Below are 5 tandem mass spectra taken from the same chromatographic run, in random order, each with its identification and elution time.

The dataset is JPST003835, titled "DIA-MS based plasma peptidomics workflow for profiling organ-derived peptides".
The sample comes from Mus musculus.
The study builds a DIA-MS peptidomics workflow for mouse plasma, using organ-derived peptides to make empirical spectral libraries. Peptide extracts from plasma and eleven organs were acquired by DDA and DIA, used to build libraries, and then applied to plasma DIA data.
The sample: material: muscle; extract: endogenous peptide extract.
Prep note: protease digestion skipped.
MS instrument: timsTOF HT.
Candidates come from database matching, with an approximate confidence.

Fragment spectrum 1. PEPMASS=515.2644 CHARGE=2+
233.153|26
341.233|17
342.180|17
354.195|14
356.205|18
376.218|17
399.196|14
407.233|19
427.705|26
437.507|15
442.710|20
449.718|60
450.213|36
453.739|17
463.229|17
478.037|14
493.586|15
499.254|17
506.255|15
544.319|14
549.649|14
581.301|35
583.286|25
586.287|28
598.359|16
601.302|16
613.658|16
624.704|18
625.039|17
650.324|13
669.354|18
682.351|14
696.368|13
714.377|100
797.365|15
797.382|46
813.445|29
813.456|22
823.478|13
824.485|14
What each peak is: y2 +TL at 233.15, y4 +HE at 499.25, y5 +S at 586.29, y6 +K at 714.38, y7 +V at 813.45, y7^2 at 407.23, b7 at 797.38, b7^2 at 399.20, b8^2 +T at 449.72, y6-H2O at 696.37, y8-NH3^2 at 463.23, b6-H2O at 650.32, prec-H2O^2 at 506.26
Interpretation: SEVKSHETL, probability 0.99
Eluted at 6.3 min

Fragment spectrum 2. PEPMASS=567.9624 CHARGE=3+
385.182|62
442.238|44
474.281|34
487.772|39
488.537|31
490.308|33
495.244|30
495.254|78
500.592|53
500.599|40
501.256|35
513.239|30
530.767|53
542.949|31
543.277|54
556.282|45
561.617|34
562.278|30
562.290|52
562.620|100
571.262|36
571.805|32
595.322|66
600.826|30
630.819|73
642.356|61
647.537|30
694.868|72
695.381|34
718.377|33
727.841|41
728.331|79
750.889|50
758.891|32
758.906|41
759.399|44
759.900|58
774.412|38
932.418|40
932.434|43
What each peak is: y3 +TQH at 385.18, y4 +Q at 513.24, y6 +SQ at 728.33, y8 +GF at 932.42, y9^2 +K at 530.77, y11^2 +SL at 630.82, y12^2 +K at 694.87, y13^2 +Q at 758.89, b4 at 442.24, b6 +SL at 642.36, b9^2 +KGF at 487.77, b11^2 +SQ at 595.32, prec-NH3^3 at 562.29, prec-NH3^3 13C at 562.62, y13^2 13C at 759.40, y13^2 13C2 at 759.90
Interpretation: GQQKSLKGFSQQTQH, probability 0.99
Eluted at 6.7 min

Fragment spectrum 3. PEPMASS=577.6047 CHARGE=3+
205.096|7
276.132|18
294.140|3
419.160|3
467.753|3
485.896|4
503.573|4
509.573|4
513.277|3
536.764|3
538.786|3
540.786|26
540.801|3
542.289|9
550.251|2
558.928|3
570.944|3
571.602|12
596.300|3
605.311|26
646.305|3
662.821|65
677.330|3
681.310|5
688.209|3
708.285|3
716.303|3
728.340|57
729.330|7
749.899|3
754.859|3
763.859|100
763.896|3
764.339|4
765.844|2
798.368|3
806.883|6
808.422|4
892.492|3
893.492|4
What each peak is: y2 +QF at 294.14, y7 at 892.49, y9^2 +GM at 540.79, y10^2 +E at 605.31, y11^2 +D at 662.82, y12^2 +M at 728.34, y12^3 at 485.90, y13^2 +A at 763.86, y13^3 at 509.57, b2 +GF at 205.10, b3 +A at 276.13, y10-H2O^2 at 596.30, y13-H2O^2 at 754.86, prec-H2O^3 at 571.60
Interpretation: GFAMDEGMSQVRKQF, probability 0.99
Eluted at 26.7 min

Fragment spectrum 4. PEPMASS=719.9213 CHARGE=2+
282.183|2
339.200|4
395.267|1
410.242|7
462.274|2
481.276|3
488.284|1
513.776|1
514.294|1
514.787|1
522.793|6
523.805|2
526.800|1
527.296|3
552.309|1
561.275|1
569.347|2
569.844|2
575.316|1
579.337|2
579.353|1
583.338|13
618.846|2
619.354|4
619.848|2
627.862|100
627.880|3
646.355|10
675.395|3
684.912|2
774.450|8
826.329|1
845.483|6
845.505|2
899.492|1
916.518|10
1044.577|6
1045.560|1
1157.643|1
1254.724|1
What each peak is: y4 at 488.28, y5 +S at 575.32, y6 +A at 646.36, y7 +K at 774.45, y8 +A at 845.48, y9 +A at 916.52, y10 +Q at 1044.58, y10^2 at 522.79, y11 +I at 1157.64, y11^2 at 579.34, y12 +P at 1254.72, y12^2 at 627.86, b3 +AIP at 282.18, b4 +I at 395.27, b12^2 at 618.85, b13^2 +I at 675.40, y9-NH3 at 899.49, y12-NH3^2 at 619.35, internal PIQA at 410.24, internal PIQAA at 481.28
Interpretation: AIPIQAAKASREIA, probability 0.99
Eluted at 18.8 min

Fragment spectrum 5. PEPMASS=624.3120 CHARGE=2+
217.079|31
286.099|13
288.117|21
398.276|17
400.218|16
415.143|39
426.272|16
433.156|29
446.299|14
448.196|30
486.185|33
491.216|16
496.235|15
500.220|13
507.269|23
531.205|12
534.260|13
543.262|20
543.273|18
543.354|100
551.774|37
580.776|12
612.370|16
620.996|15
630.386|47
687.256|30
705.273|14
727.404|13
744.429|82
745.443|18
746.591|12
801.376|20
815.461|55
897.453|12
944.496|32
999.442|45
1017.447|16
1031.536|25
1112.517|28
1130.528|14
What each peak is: y4 at 446.30, y5 +P at 543.35, y6 +S at 630.39, y7 +N at 744.43, y8 +A at 815.46, y9 +E at 944.50, y10 +S at 1031.54, b2 +ES at 217.08, b4 +SE at 433.16, b7 +ANS at 705.27, b10 +PKS at 1017.45, b11 +I at 1130.53, y6-H2O at 612.37, y7-NH3 at 727.40, y10-H2O^2 at 507.27, b3-H2O at 286.10, b4-H2O at 415.14, b5-H2O at 486.19, b7-H2O at 687.26, b10-H2O at 999.44, b10-H2O^2 at 500.22, b11-H2O at 1112.52, internal SEA at 288.12, internal SPKS at 400.22, internal PKSI at 426.27
Interpretation: ESSEANSPKSIV, probability 0.99
Eluted at 12.6 min